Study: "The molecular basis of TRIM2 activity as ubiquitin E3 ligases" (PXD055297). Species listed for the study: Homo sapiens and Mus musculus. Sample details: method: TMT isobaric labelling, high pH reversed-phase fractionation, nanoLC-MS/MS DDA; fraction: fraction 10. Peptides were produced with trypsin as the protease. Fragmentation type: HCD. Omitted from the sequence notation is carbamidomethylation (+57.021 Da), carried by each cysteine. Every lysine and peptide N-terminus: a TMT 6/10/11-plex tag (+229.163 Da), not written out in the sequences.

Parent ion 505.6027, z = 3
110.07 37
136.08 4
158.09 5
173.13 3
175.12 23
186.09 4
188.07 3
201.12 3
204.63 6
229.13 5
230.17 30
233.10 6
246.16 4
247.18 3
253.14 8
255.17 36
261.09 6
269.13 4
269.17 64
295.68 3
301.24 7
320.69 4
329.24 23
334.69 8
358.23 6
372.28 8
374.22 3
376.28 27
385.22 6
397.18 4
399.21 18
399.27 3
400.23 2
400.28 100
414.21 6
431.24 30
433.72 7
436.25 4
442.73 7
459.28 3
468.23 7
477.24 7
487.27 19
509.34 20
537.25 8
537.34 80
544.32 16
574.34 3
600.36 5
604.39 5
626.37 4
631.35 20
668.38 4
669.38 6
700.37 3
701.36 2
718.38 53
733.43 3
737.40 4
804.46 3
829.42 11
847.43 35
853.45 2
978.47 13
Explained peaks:
imm H	110.07
y1-NH3	158.09
int. SL-CO	173.13
y1	175.12
int. GQ	186.09
int. SL	201.12
y2-NH3	229.13
tag ion	230.17
int. ME-CO	233.10
y2	246.16
int. ME	261.09
b3++	269.17
a1	301.24
b1	329.24
b4++	334.69
a2	372.28
y3	374.22
b5++	399.21
b2	400.28
y4-NH3	414.21
y4	431.24
b6-H2O++	433.72
b6++	442.73
b7-H2O++	477.24
a3	509.34
b3	537.34
y5	544.32
y6	631.35
b4	668.38
y7-H2O	700.37
y7-NH3	701.36
y7	718.38
y8-H2O	829.42
y8	847.43
y9	978.47
Assignment: VAHMESSLGQAR - 99%
Chemical formula: C60[13C]4H108N19[15N]O20S; Share of listed intensity explained: 77%; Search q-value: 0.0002; From protein: Nestin (Nes, Q6P5H2); Protein positions: 198-209; Taxon: Mus musculus; Neutral mass: 1513.786 Da